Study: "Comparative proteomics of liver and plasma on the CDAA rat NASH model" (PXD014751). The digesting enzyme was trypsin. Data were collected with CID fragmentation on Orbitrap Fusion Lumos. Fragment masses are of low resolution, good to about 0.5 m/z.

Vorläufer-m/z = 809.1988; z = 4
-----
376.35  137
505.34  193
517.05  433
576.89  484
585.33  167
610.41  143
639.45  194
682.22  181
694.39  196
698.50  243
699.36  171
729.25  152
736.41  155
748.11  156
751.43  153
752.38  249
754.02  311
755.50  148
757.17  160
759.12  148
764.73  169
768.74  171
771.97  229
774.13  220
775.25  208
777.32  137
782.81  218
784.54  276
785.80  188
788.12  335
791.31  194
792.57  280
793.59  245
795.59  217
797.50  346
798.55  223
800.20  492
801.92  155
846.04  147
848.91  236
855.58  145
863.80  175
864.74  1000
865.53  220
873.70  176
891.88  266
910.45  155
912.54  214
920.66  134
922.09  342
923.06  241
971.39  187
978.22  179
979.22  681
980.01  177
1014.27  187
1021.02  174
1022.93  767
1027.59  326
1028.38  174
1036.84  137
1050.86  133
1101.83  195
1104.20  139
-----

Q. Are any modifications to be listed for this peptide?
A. Yes, it has a TMT 6/10/11-plex tag on the N-terminus, a TMT 6/10/11-plex tag on K20 and a TMT 6/10/11-plex tag on K23.

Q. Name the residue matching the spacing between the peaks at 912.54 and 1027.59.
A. The gap equals 115.05 and corresponds to aspartate (D), which has a residue mass of 115.03.

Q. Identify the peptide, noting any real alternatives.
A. [+229.1629]-EIILVDDYSNDPEDGALLGK[+229.1629]IEK[+229.1629]
Reliability: 99%

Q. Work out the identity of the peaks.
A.
y1	376.35
y2	505.34
y5^2	517.05
y12^3	576.89
b3	585.33
b4	698.50
b11^2	754.02
b5	797.50
b5 13C	798.55
y12^2	864.74
b6	912.54
y13^2	922.09
y14^2	979.22
y15^2	1022.93
b7	1027.59
b18^2	1101.83
y16^2	1104.20